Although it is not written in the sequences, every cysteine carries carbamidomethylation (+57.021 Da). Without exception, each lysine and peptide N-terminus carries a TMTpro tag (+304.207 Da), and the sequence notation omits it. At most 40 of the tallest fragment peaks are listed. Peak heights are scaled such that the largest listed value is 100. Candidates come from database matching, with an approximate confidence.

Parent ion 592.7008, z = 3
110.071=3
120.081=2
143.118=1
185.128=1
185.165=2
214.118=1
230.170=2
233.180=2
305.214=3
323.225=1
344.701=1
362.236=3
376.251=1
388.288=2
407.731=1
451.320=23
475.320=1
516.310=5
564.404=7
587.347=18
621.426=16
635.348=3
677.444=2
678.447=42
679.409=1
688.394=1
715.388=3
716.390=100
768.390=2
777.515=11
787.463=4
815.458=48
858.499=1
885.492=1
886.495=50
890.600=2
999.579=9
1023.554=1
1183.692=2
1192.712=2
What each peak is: 185.128 internal AL, 214.118 internal VGG, 305.214 cleaved tag, 362.236 b1, 451.320 y1, 516.310 b3, 564.404 y2, 587.347 b4, 621.426 y3, 678.447 y4, 688.394 a5, 716.390 b5, 777.515 y5, 787.463 a6, 815.458 b6, 858.499 a7, 886.495 b7, 890.600 y6, 999.579 b8
Call: GPGAEVALVGGLK
Conf.: 99%
PTMs: only the fixed ones | Intensity explained: 90% | Cleavages seen: 11 of 12 | Source protein: Angel homolog 2 (Angel2, F1LT13) | Species: Rattus norvegicus | Observed mass: 1775.081 Da

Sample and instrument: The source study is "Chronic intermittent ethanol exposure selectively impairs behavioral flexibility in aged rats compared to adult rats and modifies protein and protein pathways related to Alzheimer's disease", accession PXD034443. The sample derives from Rattus norvegicus. Recorded for this sample: material: hippocampus; time: aged (70 weeks old at start); tmt mix: ethanol gavage and water gavage rats; fraction: 8. Digested with trypsin. Mass spectrometer used: Q Exactive HF.